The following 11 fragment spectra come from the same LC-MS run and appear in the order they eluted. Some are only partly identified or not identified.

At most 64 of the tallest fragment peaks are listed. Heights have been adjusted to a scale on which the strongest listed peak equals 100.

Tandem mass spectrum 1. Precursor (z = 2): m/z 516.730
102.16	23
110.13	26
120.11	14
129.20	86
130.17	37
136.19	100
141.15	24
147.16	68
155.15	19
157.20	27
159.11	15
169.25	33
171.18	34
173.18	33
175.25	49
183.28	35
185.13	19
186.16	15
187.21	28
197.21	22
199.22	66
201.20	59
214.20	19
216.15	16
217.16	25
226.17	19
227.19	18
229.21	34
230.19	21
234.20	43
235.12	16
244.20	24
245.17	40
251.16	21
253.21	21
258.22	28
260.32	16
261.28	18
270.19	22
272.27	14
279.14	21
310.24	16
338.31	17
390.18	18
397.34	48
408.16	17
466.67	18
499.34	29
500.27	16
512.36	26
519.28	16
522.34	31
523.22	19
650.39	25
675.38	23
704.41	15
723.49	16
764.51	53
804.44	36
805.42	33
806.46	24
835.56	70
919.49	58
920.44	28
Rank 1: IDEYDYSK - 99%
Calculated monoisotopic mass: 1031.4448 Da; Organism: Apis mellifera
Identified fragments:
ion	m/z
y1	147.16
y2	234.20
y3	397.34
y4	512.36
y5	675.38
y5 2+	338.31
y6	804.44
y7	919.49
b2	229.21
y1-H2O	129.20
y2-NH3	217.16
a2	201.20
imm(Y)	136.19
y7 isotope	920.44

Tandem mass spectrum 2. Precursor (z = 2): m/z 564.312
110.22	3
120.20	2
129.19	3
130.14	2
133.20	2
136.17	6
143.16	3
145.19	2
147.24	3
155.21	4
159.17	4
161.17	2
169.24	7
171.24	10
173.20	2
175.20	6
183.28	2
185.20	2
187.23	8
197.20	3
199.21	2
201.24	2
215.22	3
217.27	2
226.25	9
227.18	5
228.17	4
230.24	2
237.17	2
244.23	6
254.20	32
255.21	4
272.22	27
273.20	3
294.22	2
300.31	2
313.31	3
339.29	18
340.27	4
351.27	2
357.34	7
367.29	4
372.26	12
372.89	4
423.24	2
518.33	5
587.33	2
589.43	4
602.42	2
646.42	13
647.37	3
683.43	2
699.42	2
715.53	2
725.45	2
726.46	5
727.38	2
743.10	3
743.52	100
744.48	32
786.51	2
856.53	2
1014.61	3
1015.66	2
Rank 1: VDRSTSPLPR - 40%
Identified fragments:
ion	m/z
y1	175.20
y2	272.22
b2	215.22
b6	646.42
b7	743.52
b7 2+	372.26
b8	856.53
y2-H2O	254.20
y3-H2O	367.29
b2-H2O	197.20
b7-H2O	725.45
b7-NH3	726.46
a2	187.23
a7	715.53
b6 isotope	647.37
b7-NH3 isotope	727.38
b7 isotope	744.48

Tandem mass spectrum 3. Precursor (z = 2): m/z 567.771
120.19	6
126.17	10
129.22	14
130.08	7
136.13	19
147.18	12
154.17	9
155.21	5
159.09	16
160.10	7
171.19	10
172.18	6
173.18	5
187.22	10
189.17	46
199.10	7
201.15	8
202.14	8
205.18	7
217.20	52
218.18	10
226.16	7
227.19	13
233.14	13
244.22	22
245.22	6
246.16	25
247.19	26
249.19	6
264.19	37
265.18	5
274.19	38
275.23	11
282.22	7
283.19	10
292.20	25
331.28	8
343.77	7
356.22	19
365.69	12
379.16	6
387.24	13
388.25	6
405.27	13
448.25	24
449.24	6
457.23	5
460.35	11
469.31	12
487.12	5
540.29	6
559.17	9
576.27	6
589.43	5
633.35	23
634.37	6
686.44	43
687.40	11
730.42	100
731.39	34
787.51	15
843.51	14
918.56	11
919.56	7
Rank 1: SEMTPEELAK - 99%
Calculated monoisotopic mass: 1133.5274 Da; Organism: Apis mellifera
Identified fragments:
ion	m/z
y1	147.18
y3	331.28
y4	460.35
y5	589.43
y6	686.44
y6 2+	343.77
y7	787.51
y8	918.56
b2	217.20
y1-H2O	129.22
y2-NH3	201.15
b2-H2O	199.10
a2	189.17
parent-H2O 2+	559.17
y6 isotope	687.40
y8 isotope	919.56

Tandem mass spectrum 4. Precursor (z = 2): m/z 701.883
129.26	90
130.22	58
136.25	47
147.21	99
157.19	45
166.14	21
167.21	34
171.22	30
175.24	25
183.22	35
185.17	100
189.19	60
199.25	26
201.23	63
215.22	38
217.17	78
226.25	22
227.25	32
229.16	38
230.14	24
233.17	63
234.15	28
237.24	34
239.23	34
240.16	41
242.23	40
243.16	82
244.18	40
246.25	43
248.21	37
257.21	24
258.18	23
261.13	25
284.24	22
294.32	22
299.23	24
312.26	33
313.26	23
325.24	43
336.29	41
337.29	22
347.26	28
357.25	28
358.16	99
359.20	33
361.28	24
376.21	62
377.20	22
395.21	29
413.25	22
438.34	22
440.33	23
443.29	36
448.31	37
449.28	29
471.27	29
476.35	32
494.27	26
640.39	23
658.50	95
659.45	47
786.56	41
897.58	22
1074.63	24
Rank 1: EMDIQKPITTVK - 99%
Calculated monoisotopic mass: 1401.7538 Da; Organism: Apis mellifera
Identified fragments:
ion	m/z
y1	147.21
y2	246.25
y3	347.26
y4	448.31
y6	658.50
y7	786.56
b2	261.13
b3	376.21
y1-H2O	129.26
y6-H2O	640.39
y8-NH3	897.58
b2-H2O	243.16
b3-H2O	358.16
b4-H2O	471.27
a2	233.17
b3-H2O isotope	359.20
b3 isotope	377.20
y6 isotope	659.45

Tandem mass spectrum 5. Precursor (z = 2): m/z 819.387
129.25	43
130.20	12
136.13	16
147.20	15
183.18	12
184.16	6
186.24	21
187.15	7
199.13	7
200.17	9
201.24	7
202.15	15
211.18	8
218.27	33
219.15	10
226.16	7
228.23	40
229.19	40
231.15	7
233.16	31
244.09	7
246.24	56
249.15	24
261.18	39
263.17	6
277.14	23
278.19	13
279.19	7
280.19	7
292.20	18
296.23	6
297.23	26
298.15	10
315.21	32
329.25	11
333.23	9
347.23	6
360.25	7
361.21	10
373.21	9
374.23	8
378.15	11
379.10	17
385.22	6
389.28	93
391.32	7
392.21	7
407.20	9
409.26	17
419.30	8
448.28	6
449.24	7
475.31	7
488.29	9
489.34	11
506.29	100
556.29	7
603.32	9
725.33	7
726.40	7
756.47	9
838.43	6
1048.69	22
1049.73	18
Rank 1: no peptide assigned

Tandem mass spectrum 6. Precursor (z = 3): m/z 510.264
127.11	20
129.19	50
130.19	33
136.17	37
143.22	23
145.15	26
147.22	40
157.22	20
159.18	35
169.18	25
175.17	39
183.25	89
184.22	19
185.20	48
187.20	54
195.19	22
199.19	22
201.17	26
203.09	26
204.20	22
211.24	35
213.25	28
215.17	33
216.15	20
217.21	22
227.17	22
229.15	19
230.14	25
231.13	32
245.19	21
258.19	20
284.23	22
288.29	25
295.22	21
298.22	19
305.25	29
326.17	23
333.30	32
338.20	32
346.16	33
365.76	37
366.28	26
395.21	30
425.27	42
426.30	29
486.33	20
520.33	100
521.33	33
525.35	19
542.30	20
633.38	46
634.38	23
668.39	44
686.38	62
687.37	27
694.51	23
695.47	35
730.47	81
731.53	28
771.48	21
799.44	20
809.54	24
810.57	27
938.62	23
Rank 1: AEHGFSGIPITNTGK - 99%
Calculated monoisotopic mass: 1527.7682 Da; Organism: Apis mellifera
Identified fragments:
ion	m/z
y1	147.22
y2	204.20
y3	305.25
y5	520.33
y6	633.38
y7	730.47
y7 2+	365.76
b2	201.17
b3	338.20
b4	395.21
b5	542.30
b7	686.38
b8	799.44
y1-H2O	129.19
y5 isotope	521.33
y6 isotope	634.38
b7 isotope	687.37
y7 isotope	731.53

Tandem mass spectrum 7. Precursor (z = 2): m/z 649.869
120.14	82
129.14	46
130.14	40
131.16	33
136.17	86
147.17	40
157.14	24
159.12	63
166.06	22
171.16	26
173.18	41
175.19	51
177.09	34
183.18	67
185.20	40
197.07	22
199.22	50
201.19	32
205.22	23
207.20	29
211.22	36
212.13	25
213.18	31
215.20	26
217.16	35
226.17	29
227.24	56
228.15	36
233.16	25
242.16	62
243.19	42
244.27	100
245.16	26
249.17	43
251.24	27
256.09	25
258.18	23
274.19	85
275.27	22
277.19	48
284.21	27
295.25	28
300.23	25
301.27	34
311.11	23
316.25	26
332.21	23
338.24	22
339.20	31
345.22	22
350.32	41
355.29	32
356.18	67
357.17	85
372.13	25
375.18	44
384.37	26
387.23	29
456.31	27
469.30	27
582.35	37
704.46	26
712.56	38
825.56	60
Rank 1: TGDTVLIQNLPK - 99%
Calculated monoisotopic mass: 1297.7242 Da; Organism: Apis mellifera
Identified fragments:
ion	m/z
y1	147.17
y2	244.27
y6	712.56
y7	825.56
b2	159.12
b3	274.19
b4	375.18
y1-H2O	129.14
y2-H2O	226.17
b3-H2O	256.09
b5-H2O	456.31
b4-H2O or y3	357.17

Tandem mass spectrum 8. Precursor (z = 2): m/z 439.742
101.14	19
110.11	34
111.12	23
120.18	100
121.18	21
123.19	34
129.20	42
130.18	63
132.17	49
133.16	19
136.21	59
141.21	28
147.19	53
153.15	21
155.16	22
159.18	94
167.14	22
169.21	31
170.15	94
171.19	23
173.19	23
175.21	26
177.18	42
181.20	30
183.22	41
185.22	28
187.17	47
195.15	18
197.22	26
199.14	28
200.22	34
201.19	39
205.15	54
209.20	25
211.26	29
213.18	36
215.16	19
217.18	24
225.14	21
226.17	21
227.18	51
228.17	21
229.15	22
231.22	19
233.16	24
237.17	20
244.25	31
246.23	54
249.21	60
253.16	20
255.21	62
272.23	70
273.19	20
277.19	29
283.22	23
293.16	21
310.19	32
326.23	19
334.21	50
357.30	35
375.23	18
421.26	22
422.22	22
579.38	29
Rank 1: WIGFEVK - 90%
Calculated monoisotopic mass: 877.4698 Da; Organism: Apis mellifera
Identified fragments:
ion	m/z
y1	147.19
y2	246.23
y3	375.23
y5	579.38
b3	357.30
y1-H2O	129.20
a2	272.23
imm(F)	120.18

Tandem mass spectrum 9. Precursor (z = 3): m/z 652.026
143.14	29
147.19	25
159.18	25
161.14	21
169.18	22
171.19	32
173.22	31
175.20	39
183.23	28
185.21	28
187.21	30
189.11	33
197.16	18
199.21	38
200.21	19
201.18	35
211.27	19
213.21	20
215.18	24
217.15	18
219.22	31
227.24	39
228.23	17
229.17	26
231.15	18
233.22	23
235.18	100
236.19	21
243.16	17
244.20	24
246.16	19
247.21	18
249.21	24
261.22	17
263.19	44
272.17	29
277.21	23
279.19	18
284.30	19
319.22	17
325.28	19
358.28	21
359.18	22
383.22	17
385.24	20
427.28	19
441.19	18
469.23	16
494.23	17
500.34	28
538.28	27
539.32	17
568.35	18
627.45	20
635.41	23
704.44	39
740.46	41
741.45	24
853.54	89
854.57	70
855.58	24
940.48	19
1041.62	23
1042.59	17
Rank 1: no confident match

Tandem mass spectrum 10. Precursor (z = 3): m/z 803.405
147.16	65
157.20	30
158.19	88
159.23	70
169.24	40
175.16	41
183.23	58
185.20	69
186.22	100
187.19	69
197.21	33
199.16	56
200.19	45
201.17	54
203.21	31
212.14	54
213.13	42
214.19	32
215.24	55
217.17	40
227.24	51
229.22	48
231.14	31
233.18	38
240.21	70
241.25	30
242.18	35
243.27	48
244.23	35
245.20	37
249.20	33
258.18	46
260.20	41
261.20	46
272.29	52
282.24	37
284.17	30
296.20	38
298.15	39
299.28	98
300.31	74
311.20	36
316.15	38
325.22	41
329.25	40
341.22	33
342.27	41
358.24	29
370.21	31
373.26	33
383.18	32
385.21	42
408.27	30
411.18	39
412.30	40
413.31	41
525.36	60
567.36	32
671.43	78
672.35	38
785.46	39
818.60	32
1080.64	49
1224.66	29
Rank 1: not identified

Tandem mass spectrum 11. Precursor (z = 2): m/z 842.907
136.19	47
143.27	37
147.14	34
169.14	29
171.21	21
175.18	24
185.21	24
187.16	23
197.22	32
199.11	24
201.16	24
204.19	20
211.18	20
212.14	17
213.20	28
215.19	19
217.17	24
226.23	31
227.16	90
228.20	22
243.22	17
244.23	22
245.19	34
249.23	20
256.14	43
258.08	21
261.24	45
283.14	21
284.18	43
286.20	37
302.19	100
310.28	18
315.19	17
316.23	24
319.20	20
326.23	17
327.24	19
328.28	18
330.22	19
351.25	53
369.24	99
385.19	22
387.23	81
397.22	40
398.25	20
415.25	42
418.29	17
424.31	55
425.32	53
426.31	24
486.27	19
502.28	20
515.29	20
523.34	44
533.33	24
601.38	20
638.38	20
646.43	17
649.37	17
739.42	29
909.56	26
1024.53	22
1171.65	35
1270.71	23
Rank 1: not identified

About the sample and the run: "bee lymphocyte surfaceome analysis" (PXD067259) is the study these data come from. The sample was taken from Apis mellifera. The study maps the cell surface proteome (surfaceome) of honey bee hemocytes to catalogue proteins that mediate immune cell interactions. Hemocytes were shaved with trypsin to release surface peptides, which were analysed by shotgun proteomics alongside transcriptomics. Sample details: material: hemocytes; extract: cell-surface tryptic shaving peptides. Digestion of the proteins employed trypsin. Fragmentation was carried out by HCD, with Orbitrap Exploris 240 as the instrument. The fragment scans are low resolution (about ±0.5 m/z).